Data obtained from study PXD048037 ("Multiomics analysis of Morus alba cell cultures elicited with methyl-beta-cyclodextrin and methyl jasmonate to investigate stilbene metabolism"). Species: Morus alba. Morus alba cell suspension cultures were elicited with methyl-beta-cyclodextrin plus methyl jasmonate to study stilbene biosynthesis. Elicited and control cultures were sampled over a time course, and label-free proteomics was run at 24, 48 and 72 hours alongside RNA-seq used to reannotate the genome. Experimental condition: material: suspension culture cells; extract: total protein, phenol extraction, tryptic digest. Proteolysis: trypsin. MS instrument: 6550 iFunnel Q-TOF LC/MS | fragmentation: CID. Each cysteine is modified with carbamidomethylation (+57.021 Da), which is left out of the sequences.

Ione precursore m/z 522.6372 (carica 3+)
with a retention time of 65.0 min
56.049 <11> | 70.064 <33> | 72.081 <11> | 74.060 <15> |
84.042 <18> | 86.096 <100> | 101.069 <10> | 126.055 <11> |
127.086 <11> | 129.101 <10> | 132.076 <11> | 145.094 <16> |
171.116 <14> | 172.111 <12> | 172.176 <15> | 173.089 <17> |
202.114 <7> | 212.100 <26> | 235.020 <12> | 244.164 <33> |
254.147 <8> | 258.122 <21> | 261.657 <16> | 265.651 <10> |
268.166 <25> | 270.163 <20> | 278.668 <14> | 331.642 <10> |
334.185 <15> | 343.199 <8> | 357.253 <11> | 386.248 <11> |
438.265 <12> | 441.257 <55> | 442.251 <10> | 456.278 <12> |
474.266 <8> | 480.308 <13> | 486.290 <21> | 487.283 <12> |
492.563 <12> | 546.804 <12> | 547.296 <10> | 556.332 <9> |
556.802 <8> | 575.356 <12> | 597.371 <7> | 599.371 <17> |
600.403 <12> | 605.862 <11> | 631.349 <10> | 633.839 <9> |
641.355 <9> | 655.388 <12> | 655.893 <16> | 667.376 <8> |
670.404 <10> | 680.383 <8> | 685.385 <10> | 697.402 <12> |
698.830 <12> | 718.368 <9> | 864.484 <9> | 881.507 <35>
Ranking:
1. ATLGLTQPNAIELPK: 99%
Chemical formula: C70H120N18O22; Precursor error: +4.7 ppm; Matched intensity: 53%; Source protein: Leucine aminopeptidase 3 (L484_002874, W9RX96); Protein positions: 61-75; Order not fixed by the main ion series: A1-T2, L3-G4, T6-Q7, P8-N9
Marked peaks: 70.064 [Imm-P] | 74.060 [y(1)(2+)] | 86.096 [Imm-L/I] | 101.069 [Imm-Q] | 129.101 [y(1)-18] | 145.094 [a(2)] | 173.089 [b(2)] | 212.100 [int(PN)] | 244.164 [y(2)] | 268.166 [b(3)-18] | 343.199 [b(4)] | 357.253 [y(3)] | 438.265 [b(5)-18] | 441.257 [y(8)(2+)] | 456.278 [b(5)] | 486.290 [y(4)] | 546.804 [y(10)-18(2+)] | 547.296 [y(10)-17(2+)] | 599.371 [y(5)] | 667.376 [b(7)-18] | 670.404 [y(6)] | 685.385 [b(7)] | 697.402 [y(13)(2+)] | 864.484 [y(8)-17] | 881.507 [y(8)]